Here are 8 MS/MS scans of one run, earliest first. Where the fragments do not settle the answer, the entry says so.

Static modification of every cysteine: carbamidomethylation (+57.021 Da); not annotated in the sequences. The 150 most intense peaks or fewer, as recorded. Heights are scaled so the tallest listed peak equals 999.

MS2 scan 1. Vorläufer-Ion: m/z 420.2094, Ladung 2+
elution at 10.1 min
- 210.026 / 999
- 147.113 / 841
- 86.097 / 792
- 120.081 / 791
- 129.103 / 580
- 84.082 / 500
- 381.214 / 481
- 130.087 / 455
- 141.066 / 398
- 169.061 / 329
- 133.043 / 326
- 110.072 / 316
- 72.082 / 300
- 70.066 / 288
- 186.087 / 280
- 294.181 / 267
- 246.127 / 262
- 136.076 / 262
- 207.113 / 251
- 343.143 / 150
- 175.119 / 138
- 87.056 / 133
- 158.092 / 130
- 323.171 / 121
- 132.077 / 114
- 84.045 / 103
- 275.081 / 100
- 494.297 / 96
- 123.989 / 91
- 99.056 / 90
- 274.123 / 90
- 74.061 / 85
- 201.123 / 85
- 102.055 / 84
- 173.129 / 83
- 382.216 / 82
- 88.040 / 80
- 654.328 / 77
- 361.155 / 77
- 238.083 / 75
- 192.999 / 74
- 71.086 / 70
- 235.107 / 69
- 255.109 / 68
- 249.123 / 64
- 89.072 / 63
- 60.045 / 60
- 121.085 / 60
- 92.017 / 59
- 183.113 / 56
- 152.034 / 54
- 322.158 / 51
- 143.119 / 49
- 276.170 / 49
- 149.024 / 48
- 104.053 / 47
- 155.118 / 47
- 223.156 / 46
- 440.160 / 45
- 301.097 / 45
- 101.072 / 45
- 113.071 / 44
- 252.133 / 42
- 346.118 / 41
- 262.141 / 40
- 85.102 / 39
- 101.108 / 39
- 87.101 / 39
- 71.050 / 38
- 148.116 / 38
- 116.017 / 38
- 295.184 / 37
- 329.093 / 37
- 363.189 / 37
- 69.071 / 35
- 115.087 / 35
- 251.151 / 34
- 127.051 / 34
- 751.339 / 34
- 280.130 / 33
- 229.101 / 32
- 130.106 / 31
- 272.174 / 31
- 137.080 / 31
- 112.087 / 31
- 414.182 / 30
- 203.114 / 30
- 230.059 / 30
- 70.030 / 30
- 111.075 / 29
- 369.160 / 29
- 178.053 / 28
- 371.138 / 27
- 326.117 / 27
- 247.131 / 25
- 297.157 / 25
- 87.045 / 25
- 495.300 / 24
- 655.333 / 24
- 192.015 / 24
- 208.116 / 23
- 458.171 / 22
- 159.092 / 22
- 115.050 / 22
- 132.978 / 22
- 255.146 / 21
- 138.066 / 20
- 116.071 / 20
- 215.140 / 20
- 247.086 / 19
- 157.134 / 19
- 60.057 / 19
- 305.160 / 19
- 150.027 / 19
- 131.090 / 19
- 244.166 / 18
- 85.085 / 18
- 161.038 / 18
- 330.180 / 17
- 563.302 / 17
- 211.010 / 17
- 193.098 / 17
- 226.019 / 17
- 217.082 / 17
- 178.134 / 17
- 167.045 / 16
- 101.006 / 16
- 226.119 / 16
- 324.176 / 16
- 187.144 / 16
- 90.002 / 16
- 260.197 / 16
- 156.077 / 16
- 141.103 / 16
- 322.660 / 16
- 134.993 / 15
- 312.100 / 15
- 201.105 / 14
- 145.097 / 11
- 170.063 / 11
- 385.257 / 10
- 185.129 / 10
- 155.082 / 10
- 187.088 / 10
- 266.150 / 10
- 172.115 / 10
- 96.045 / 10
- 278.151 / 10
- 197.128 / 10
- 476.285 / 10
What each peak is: y1 = 147.11 | imm(L/I) = 86.10 | imm(F) = 120.08 | y1-H2O = 129.10 | imm(K-NH3) = 84.08 | y3 = 381.21 | y1-NH3 = 130.09 | b2-NH3 = 169.06 | imm(C(cam)) = 133.04 | b2 = 186.09 | y2 = 294.18 | int CIS-H2O = 343.14 | imm(N) = 87.06 | a2 = 158.09 | y4 = 494.30 | y3 isotope = 382.22 | y5 = 654.33 | int CIS = 361.16 | imm(S) = 60.05 | imm(F) isotope = 121.09 | y2-H2O = 276.17 | b3 = 346.12 | imm(K) = 101.11 | imm(L/I) isotope = 87.10 | y1 isotope = 148.12 | y2 isotope = 295.18 | b3-NH3 = 329.09 | y6-NH3 = 751.34 | y1-H2O isotope = 130.11 | y4 isotope = 495.30 | y5 isotope = 655.33 | y1-NH3 isotope = 131.09 | imm(K-NH3) isotope = 85.09 | b2-NH3 isotope = 170.06 | b2 isotope = 187.09 | y4-H2O = 476.29
Leading candidate: ANCISFK [near certain, 99%]
Cleavages seen: 5 of 6 | Neutral mass: 838.404 Da | Residues the ladder does not order: A1-N2

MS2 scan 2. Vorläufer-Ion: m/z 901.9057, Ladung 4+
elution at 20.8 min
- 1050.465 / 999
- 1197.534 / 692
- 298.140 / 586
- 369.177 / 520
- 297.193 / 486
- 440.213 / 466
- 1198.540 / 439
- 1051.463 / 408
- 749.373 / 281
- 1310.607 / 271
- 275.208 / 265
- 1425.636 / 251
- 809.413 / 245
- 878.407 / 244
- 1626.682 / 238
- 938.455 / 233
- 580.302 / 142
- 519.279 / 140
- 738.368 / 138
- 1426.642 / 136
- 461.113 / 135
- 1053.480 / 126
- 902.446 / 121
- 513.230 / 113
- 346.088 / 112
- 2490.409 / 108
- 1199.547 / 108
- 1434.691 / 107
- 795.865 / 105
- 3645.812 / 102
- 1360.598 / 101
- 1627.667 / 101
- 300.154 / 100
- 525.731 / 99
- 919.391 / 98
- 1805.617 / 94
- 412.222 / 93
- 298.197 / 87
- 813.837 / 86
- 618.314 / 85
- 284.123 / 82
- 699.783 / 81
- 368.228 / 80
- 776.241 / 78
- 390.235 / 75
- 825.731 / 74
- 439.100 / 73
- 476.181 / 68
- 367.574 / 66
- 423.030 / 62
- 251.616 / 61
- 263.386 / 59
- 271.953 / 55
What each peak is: y9 = 1050.47 | y10 = 1197.53 | int PAE = 298.14 | int APAE = 369.18 | int PAK = 297.19 | int PAEAA = 440.21 | y10 isotope = 1198.54 | y9 isotope = 1051.46 | y6 = 749.37 | y11 = 1310.61 | y2 = 275.21 | y12 = 1425.64 | y7 = 878.41 | b13-H2O++ = 580.30 | y4 = 519.28 | y12 isotope = 1426.64 | int DDDD = 461.11 | int PDASAA = 513.23 | int DDD = 346.09 | y10 2nd isotope = 1199.55 | y9++ = 525.73 | int AKPD = 412.22 | int PAK isotope = 298.20 | int PDA = 284.12 | int APAK = 368.23 | y3 = 390.24
Leading candidate: ASAPAEAAPAKPDASAAEDDDDLDLFGDETEEDKK [very likely, 90%]
Cleavages seen: 9 of 34 | Neutral mass: 3603.594 Da | Residues the ladder does not order: A1-L23, G27-D28, T30-E31

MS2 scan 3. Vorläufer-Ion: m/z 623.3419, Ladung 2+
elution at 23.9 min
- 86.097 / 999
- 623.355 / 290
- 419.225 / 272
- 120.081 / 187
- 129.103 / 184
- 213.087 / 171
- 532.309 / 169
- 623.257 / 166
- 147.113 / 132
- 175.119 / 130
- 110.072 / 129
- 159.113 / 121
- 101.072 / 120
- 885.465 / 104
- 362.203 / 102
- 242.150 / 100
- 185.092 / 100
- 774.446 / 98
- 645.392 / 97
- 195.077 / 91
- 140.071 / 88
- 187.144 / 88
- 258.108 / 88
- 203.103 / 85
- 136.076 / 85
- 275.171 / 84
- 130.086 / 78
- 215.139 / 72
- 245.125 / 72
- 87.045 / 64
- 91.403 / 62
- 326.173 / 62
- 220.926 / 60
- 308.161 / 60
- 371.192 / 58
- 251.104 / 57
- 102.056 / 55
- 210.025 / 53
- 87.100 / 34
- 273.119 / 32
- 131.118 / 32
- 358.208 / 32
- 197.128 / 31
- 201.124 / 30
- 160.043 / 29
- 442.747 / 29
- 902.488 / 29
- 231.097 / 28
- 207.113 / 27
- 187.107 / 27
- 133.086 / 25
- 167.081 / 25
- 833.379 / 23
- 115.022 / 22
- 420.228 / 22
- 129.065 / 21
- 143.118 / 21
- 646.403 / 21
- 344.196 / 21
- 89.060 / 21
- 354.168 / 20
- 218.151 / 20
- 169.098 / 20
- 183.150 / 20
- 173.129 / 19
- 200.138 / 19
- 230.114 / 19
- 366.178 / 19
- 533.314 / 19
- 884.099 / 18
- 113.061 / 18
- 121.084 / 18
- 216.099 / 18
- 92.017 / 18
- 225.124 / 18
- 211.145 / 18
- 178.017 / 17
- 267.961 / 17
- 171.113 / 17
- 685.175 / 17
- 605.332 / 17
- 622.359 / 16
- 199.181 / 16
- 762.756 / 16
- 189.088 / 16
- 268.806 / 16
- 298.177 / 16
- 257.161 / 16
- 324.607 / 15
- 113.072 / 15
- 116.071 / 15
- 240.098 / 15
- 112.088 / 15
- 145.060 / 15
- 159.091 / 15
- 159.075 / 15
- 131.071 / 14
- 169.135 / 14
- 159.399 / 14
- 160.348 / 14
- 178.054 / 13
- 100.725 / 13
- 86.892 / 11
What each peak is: imm(L/I) = 86.10 | y5 = 419.23 | y1-H2O = 129.10 | b2-H2O = 213.09 | y6 = 532.31 | y1 = 147.11 | imm(Q) = 101.07 | y9-NH3 = 885.47 | y4 = 362.20 | int LQ = 242.15 | y7 = 645.39 | int TL-CO = 187.14 | int QE = 258.11 | a2 = 203.10 | y3 = 275.17 | y1-NH3 = 130.09 | int TL = 215.14 | b3-H2O = 326.17 | int LQE = 371.19 | a1 = 102.06 | imm(L/I) isotope = 87.10 | int GSGA = 273.12 | int TL-H2O = 197.13 | y2-NH3 = 201.12 | y9-H2O++ = 442.75 | y9 = 902.49 | b2 = 231.10 | y5 isotope = 420.23 | int GA = 129.07 | int IG-CO = 143.12 | y4-H2O = 344.20 | y2 = 218.15 | y2-H2O = 200.14 | int QE-CO = 230.11 | y6 isotope = 533.31 | int SGA = 216.10 | int IG = 171.11 | y3-H2O = 257.16 | int QE-H2O = 240.10 | int GS = 145.06
Leading candidate: ETLQEIIGSGAK [near certain, 99%]
Cleavages seen: 9 of 11 | Neutral mass: 1244.669 Da | Residues the ladder does not order: E1-T2, Q4-E5

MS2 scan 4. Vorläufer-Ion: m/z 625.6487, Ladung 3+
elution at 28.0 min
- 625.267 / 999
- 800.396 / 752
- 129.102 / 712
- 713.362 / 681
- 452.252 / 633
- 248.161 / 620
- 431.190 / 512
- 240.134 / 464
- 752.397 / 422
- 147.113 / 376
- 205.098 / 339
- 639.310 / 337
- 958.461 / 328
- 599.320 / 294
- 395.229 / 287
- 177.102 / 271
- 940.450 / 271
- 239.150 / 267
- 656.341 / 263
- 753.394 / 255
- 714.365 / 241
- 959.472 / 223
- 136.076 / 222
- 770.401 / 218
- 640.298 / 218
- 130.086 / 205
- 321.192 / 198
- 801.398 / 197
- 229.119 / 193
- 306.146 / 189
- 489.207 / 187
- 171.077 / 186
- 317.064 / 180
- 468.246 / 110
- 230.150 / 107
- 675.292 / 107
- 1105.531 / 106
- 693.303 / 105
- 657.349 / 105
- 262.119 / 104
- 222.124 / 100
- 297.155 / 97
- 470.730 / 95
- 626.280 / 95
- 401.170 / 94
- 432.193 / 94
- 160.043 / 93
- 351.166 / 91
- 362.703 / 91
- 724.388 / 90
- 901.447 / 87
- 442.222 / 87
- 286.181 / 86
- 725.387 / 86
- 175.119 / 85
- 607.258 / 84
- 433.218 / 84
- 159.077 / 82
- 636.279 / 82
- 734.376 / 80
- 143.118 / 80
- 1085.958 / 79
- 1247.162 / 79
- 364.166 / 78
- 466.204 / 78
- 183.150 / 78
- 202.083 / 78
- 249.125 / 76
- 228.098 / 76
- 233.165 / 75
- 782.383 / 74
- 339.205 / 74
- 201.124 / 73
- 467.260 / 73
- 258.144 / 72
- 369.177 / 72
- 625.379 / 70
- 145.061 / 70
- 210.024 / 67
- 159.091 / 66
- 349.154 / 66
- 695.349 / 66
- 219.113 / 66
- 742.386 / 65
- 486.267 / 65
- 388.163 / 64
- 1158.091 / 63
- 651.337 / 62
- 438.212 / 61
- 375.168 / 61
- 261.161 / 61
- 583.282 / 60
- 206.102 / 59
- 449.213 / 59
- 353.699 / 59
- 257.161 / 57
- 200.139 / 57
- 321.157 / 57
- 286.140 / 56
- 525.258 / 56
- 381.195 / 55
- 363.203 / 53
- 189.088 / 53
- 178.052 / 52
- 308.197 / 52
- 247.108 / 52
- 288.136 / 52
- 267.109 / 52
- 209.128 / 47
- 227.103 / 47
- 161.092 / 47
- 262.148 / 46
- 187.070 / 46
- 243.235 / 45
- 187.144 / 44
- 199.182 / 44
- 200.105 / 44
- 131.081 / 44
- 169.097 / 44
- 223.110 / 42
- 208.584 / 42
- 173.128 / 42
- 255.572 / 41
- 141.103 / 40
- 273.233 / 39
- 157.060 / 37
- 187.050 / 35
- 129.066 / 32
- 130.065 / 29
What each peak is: y8 = 800.40 | y1-H2O = 129.10 | y7 = 713.36 | y4 = 452.25 | y2 = 248.16 | b2-NH3 = 240.13 | b7-H2O = 752.40 | y1 = 147.11 | int FG = 205.10 | b6-H2O = 639.31 | y10 = 958.46 | y5 = 599.32 | y3 = 395.23 | int FG-CO = 177.10 | y10-H2O = 940.45 | b2-H2O = 239.15 | y6 = 656.34 | b7-H2O isotope = 753.39 | y7 isotope = 714.37 | y10 isotope = 959.47 | b7 = 770.40 | b6-NH3 = 640.30 | y1-NH3 = 130.09 | y8 isotope = 801.40 | int VE = 229.12 | int FGT = 306.15 | int TS-H2O = 171.08 | b4-NH3 = 468.25 | y2-H2O = 230.15 | y11 = 1105.53 | y6 isotope = 657.35 | int GGF = 262.12 | y10-H2O++ = 470.73 | int VEDG = 401.17 | y9 = 901.45 | y9-H2O++ = 442.22 | int GT = 159.08 | int SGG = 202.08 | int FT = 249.13 | int IF-CO = 233.17 | y8-H2O = 782.38 | b3-NH3 = 339.21 | int VE-CO = 201.12 | b4-H2O = 467.26 | int SG = 145.06 | int SGGF = 349.15 | y7-H2O = 695.35 | int IF = 261.16 | int FG isotope = 206.10 | b2 = 257.16 | int DGI = 286.14 | int TS = 189.09 | int FGT-H2O = 288.14 | int TS-CO = 161.09 | int GT-CO = 131.08
Leading candidate: QKVEDGIFGTSGGFGFTK [near certain, 99%]
Cleavages seen: 12 of 17 | Neutral mass: 1873.924 Da | Residues the ladder does not order: Q1-K2, V3-I7

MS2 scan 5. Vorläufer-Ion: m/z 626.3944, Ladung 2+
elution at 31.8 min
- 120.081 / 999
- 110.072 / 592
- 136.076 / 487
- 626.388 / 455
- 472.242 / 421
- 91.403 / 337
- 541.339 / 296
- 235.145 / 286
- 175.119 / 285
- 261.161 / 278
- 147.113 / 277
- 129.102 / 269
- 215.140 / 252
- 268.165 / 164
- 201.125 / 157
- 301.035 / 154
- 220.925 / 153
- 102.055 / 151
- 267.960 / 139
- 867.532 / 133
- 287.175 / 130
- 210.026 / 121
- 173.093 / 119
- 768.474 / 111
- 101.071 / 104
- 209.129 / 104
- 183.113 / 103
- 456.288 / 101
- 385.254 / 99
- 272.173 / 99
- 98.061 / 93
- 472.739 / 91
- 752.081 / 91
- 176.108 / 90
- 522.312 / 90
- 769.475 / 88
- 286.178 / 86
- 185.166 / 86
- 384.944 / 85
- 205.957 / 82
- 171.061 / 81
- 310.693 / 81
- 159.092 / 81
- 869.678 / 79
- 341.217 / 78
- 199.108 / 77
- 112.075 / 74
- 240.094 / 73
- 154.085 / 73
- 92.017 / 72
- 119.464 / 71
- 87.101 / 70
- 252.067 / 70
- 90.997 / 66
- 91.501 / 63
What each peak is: b6 = 541.34 | y1 = 175.12 | b3-H2O = 268.17 | b9 = 867.53 | b2 = 173.09 | y7 = 768.47 | y3 = 385.25 | y7 isotope = 769.48 | b3 = 286.18
Leading candidate: ATLVVGNVLPIR [toss-up, 45%]; alternatively ATLVVGNVLPLR [toss-up, 45%]
These differ only by I and L, which have the same mass.
Neutral mass: 1250.774 Da

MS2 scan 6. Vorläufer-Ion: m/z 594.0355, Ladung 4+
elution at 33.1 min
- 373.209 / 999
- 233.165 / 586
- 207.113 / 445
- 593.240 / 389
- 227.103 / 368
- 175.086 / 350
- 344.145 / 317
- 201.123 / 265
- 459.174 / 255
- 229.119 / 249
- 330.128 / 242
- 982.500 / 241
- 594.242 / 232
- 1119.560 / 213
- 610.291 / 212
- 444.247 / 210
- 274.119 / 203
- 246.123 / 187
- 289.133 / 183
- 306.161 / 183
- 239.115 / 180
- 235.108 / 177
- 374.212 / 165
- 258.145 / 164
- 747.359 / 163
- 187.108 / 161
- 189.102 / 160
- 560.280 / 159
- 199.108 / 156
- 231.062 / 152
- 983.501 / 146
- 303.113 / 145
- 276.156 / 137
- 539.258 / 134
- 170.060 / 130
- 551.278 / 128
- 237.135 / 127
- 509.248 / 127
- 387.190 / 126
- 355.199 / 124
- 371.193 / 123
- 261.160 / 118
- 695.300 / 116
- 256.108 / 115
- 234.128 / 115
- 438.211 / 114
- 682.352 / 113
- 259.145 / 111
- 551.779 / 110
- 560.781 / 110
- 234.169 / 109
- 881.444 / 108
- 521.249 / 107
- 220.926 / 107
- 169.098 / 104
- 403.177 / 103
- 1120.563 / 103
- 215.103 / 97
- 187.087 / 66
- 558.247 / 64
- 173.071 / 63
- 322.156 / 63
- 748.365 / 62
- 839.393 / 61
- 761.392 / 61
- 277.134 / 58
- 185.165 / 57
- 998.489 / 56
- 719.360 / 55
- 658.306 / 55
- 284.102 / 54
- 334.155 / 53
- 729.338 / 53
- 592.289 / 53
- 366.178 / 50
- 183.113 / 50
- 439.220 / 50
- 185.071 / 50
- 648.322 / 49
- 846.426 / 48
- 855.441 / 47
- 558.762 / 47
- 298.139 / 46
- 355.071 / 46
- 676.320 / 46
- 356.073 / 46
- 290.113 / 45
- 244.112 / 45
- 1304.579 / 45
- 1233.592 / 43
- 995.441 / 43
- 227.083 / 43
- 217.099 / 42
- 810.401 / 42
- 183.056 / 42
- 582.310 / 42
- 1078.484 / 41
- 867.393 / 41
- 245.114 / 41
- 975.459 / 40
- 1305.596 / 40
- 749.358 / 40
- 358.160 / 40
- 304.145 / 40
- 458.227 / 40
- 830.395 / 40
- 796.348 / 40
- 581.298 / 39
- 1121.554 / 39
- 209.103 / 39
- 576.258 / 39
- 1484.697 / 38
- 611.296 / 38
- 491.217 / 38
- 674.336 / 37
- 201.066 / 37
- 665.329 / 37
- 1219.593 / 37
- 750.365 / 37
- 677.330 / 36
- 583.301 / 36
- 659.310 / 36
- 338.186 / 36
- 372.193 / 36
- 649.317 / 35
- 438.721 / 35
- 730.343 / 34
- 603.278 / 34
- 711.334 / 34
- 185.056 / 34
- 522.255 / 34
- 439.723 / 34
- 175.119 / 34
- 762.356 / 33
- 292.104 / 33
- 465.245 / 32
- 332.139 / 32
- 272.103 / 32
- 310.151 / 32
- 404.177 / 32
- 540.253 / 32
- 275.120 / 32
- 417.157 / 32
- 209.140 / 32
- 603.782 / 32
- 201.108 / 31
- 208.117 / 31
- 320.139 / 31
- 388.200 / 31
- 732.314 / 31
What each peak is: y3 = 373.21 | a2 = 233.17 | y4 = 444.25 | y3 isotope = 374.21 | y2-H2O = 258.15 | y3++ = 187.11 | y2 = 276.16 | y3-H2O = 355.20 | b2 = 261.16 | a2 isotope = 234.17 | y12-NH3++ = 658.31 | y8 = 846.43 | int APE = 298.14 | y9 = 975.46
Leading candidate: FLFMANGIM[Oxidation]RNSELSSDAPEK [likely, 65%]; alternatively FLFM[Oxidation]ANGIMRNSELSSDAPEK [long shot, 20%]
The site of the modification is ambiguous.
Protein: WRKY domain-containing protein (LOC100796545, K7KJI0) | Neutral mass: 2372.113 Da

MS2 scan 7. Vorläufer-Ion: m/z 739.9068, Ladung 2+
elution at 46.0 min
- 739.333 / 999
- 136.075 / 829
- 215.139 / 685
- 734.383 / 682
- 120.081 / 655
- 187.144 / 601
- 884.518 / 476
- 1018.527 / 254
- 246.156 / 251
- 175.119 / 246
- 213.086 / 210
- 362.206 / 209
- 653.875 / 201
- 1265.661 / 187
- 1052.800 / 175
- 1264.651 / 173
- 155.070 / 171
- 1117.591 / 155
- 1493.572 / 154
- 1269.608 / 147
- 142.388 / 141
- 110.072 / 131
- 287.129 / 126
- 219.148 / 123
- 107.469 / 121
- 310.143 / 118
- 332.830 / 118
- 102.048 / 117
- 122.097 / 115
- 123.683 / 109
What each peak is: b2 = 215.14 | y6 = 734.38 | imm(F) = 120.08 | a2 = 187.14 | y9 = 1018.53 | y1 = 175.12 | b3 = 362.21 | y11 isotope = 1265.66 | y11 = 1264.65 | y10 = 1117.59 | y2-NH3 = 287.13
Leading candidate: TLFVGNLPFSVER [very likely, 90%]
Cleavages seen: 5 of 12 | Neutral mass: 1477.799 Da | Residues the ladder does not order: T1-L2, G5-L7, P8-E12

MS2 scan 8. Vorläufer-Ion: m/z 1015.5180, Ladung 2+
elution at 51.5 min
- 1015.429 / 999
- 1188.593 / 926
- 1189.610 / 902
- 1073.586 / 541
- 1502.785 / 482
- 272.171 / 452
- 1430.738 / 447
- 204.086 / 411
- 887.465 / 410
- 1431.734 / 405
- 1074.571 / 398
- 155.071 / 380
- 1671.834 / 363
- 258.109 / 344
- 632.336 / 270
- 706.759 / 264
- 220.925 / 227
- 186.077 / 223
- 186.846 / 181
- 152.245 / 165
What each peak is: y11 = 1188.59 | y10 = 1073.59 | y2 = 272.17 | y13 = 1430.74 | y8 = 887.47 | y13 isotope = 1431.73 | b3 = 258.11
Leading candidate: AGELSAAELDSVMTVVANPR [very likely, 90%]
Cleavages seen: 6 of 19 | Neutral mass: 2029.021 Da | Residues the ladder does not order: A1-E3, L4-A7, E8-L9, S11-V12, M13-N18, P19-R20

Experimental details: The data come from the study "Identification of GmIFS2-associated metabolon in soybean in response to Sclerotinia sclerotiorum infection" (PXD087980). Species of origin: Glycine max. The study looks for proteins that associate with soybean isoflavone synthase 2 (GmIFS2) in stems infected with Sclerotinia sclerotiorum, to characterise the isoflavonoid metabolon linked to glyceollin biosynthesis. GmIFS2-YFP transgenic plants were pulled down with anti-GFP beads and compared with wild-type extracts spiked with recombinant YFP, with three biological replicates per group. Stem protein extract; anti-GFP magnetic bead co-IP; on-bead trypsin digestion; HLB cleanup; Easy-nLC 1000 C18 nano-LC, 150 min gradient; Q Exactive top-10 DDA, m/z 300–2000. Recorded for this sample: strain: Williams 82; material: stem; genotype: GmIFS2-YFP transgenic; treatment: Sclerotinia sclerotiorum infection; extract: anti-GFP co-immunoprecipitation. The peptides result from digestion with trypsin. The mass spectrometer used for acquisition was Q Exactive.